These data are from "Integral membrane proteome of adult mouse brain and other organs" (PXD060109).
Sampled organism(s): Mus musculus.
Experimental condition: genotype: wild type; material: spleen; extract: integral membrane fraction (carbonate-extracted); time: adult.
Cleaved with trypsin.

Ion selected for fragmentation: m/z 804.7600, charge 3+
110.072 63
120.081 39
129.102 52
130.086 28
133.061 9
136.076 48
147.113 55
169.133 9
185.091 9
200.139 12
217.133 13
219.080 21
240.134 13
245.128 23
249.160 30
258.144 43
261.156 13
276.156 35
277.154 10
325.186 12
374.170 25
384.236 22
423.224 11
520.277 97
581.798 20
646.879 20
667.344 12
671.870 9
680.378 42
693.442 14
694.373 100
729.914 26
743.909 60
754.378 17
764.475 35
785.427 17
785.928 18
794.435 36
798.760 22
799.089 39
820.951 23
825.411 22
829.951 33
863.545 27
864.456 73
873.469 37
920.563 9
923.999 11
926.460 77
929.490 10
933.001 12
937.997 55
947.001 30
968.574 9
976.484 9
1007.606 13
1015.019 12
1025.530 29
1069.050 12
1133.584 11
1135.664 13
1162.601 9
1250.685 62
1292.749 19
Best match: NLRPVLAVGSQDHVTASFPFEK
Confidence: 0.99
Runners-up: none
Molecular formula: C109H170N30O32
Mass error: -0.7 ppm
Explained intensity: 80%
Backbone bonds with an ion: 17 of 21
Neutral mass: 2411.258 Da
Order not shown by the fragments: N1-R3, P4-L6
Matched peaks:
m/z 147.11: y1
m/z 276.16: y2
m/z 423.22: y3
m/z 520.28: y4
m/z 667.34: y5
m/z 754.38: y6
m/z 825.41: y7
m/z 926.46: y8
m/z 1025.53: y9
m/z 581.80: y10++
m/z 1015.02: y19++
m/z 384.24: b3
m/z 693.44: b6
m/z 764.48: b7
m/z 863.55: b8
m/z 920.56: b9
m/z 1007.61: b10
m/z 1135.66: b11
m/z 1250.69: b12
m/z 694.37: b13++
m/z 743.91: b14++
m/z 794.44: b15++
m/z 829.95: b16++
m/z 873.47: b17++
m/z 947.00: b18++
m/z 1133.58: b21++
m/z 129.10: y1-H2O
m/z 130.09: y1-NH3
m/z 258.14: y2-H2O
m/z 785.43: b15-H2O++
m/z 785.93: b15-NH3++
m/z 820.95: b16-H2O++
m/z 864.46: b17-H2O++
m/z 938.00: b18-H2O++
m/z 200.14: a2
m/z 798.76: parent-H2O+++
m/z 799.09: parent-NH3+++
m/z 217.13: internal FP-CO
m/z 245.13: internal FP
m/z 374.17: internal PFE
m/z 110.07: immonium H
m/z 120.08: immonium F